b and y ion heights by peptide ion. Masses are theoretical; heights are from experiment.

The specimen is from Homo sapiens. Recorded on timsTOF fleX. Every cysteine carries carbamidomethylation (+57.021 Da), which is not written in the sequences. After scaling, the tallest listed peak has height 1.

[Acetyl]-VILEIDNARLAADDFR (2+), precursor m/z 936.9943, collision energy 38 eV
322.187 ... 0.40 (y2),
497.297 ... 0.54 (b4),
552.241 ... 0.36 (y4),
610.381 ... 0.31 (b5),
623.278 ... 0.95 (y5),
694.315 ... 0.69 (y6),
725.408 ... 0.32 (b6),
807.400 ... 1.00 (y7),
910.488 ... 0.23 (b8),
963.501 ... 0.20 (y8),
1034.538 ... 0.21 (y9),
1066.589 ... 0.14 (b9),
1148.581 ... 0.33 (y10),
1179.673 ... 0.40 (b10),
1250.710 ... 0.14 (b11),
1263.608 ... 0.14 (y11),
1321.747 ... 0.50 (b12),
1376.692 ... 0.31 (y12),
1505.734 ... 0.24 (y13)

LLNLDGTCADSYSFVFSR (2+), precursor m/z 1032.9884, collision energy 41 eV
508.288 ... 1.00 (y4),
569.329 ... 0.54 (b5),
626.351 ... 0.77 (b6),
655.356 ... 0.76 (y5),
727.398 ... 0.52 (b7),
742.388 ... 0.15 (y6),
958.466 ... 0.44 (b9),
992.484 ... 0.72 (y8),
1107.510 ... 0.46 (y9),
1160.525 ... 0.68 (b11),
1178.548 ... 0.75 (y10),
1323.589 ... 0.10 (b12),
1338.578 ... 0.43 (y11)

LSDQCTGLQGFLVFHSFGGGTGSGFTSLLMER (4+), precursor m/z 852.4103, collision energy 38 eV
304.162 ... 0.39 (y2),
425.229 ... 0.67 (y7^2+),
435.202 ... 0.57 (y3),
548.286 ... 0.34 (y4),
661.370 ... 0.71 (y5),
748.402 ... 1.00 (y6),
762.309 ... 0.18 (b7),
849.450 ... 0.46 (y7),
875.393 ... 0.42 (b8),
969.464 ... 0.75 (b17^2+),
996.518 ... 0.86 (y8),
997.975 ... 0.30 (b18^2+),
1053.540 ... 0.29 (y9),
1054.997 ... 0.24 (b20^2+),
1060.473 ... 0.45 (b10),
1105.520 ... 0.79 (b21^2+),
1197.593 ... 0.33 (y11),
1202.591 ... 0.45 (y23^2+),
1206.058 ... 0.30 (b24^2+)

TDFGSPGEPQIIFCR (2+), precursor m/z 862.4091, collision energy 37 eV
217.082 ... 0.08 (b2),
335.150 ... 0.18 (y2),
364.150 ... 0.06 (b3),
421.172 ... 0.19 (b4),
482.218 ... 0.60 (y3),
508.204 ... 0.89 (b5),
595.302 ... 0.25 (y4),
605.257 ... 0.21 (b6),
662.278 ... 0.20 (b7),
708.386 ... 0.27 (y5),
791.321 ... 0.92 (b8),
836.445 ... 0.12 (y6),
888.373 ... 0.06 (b9),
933.497 ... 1.00 (y7),
1016.432 ... 0.16 (b10),
1062.540 ... 0.15 (y8),
1119.562 ... 0.12 (y9),
1129.516 ... 0.09 (b11),
1216.614 ... 0.68 (y10),
1242.600 ... 0.14 (b12),
1303.646 ... 0.05 (y11),
1360.668 ... 0.11 (y12),
1389.668 ... 0.01 (b13)

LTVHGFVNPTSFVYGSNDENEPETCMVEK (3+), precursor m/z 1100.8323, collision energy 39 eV
276.155 ... 0.43 (y2),
375.224 ... 0.37 (y3),
451.266 ... 0.10 (b4),
497.223 ... 0.31 (y8^2+),
506.264 ... 1.00 (y4),
650.838 ... 0.69 (b12^2+),
666.295 ... 0.56 (y5),
700.372 ... 0.59 (b13^2+),
754.425 ... 0.55 (b7),
767.343 ... 0.43 (y6),
781.904 ... 0.67 (b14^2+),
797.822 ... 0.66 (y13^2+),
841.338 ... 0.75 (y14^2+),
853.930 ... 0.59 (b16^2+),
868.468 ... 0.58 (b8),
896.385 ... 0.53 (y7),
910.952 ... 0.58 (b17^2+),
951.380 ... 0.42 (y16^2+),
968.465 ... 0.39 (b18^2+),
993.438 ... 0.85 (y8),
1032.987 ... 0.50 (b19^2+),
1090.008 ... 0.73 (b20^2+),
1122.481 ... 0.60 (y9),
1153.600 ... 0.10 (b11),
1154.529 ... 0.50 (b21^2+),
1217.015 ... 0.47 (y21^2+),
1236.524 ... 0.35 (y10),
1274.036 ... 0.53 (y22^2+),
1300.668 ... 0.32 (b12),
1398.116 ... 0.45 (b25^2+),
1399.737 ... 0.43 (b13),
1463.637 ... 0.46 (b26^2+),
1513.171 ... 0.68 (b27^2+),
1577.692 ... 0.22 (b28^2+)

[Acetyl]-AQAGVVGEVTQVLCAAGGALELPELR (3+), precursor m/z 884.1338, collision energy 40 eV
313.151 ... 0.22 (b3),
370.172 ... 0.47 (b4),
417.246 ... 0.35 (y3),
469.241 ... 0.74 (b5),
514.298 ... 0.79 (y4),
568.309 ... 0.34 (b6),
625.330 ... 0.38 (b7),
627.382 ... 0.39 (y5),
678.851 ... 0.40 (y13^2+),
735.393 ... 0.26 (y14^2+),
754.373 ... 0.16 (b8),
756.425 ... 1.00 (y6),
784.927 ... 0.52 (y15^2+),
853.441 ... 0.27 (b9),
869.509 ... 0.22 (y7),
899.480 ... 0.37 (y17^2+),
940.546 ... 0.13 (y8),
954.489 ... 0.52 (b10),
997.568 ... 0.18 (y9),
1042.046 ... 0.39 (y20^2+),
1054.589 ... 0.49 (y10),
1091.580 ... 0.54 (y21^2+),
1125.626 ... 0.35 (y11),
1181.616 ... 0.13 (b12),
1294.700 ... 0.41 (b13),
1356.694 ... 0.23 (y13),
1454.731 ... 0.11 (b14),
1469.778 ... 0.12 (y14),
1568.846 ... 0.05 (y15)

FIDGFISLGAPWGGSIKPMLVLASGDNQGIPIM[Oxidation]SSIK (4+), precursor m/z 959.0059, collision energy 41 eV
261.160 ... 0.49 (b2),
396.220 ... 0.32 (y7^2+),
433.208 ... 0.35 (b4),
434.261 ... 0.19 (y4),
452.762 ... 0.26 (y8^2+),
580.277 ... 0.43 (b5),
581.296 ... 0.39 (y5),
688.348 ... 0.35 (y13^2+),
693.361 ... 0.36 (b6),
694.380 ... 0.19 (y6),
731.864 ... 0.54 (y14^2+),
780.393 ... 0.34 (b7),
791.433 ... 1.00 (y7),
873.964 ... 0.23 (b17^2+),
893.477 ... 0.14 (b8),
904.517 ... 0.04 (y8),
922.491 ... 0.06 (b18^2+),
930.001 ... 0.20 (y18^2+),
950.498 ... 0.34 (b9),
961.539 ... 0.65 (y9),
1021.535 ... 0.36 (b10),
1044.553 ... 0.26 (b20^2+),
1089.597 ... 0.17 (y10),
1094.087 ... 0.28 (b21^2+),
1150.629 ... 0.26 (b22^2+),
1186.148 ... 0.35 (b23^2+),
1265.174 ... 0.29 (y25^2+),
1304.667 ... 0.19 (b12),
1361.689 ... 0.23 (b13),
1375.689 ... 0.29 (y13),
1406.740 ... 0.31 (y27^2+),
1418.710 ... 0.23 (b14),
1462.721 ... 0.26 (y14),
1465.250 ... 0.45 (b29^2+),
1505.742 ... 0.22 (b15),
1521.792 ... 0.24 (b30^2+),
1533.758 ... 0.22 (y15)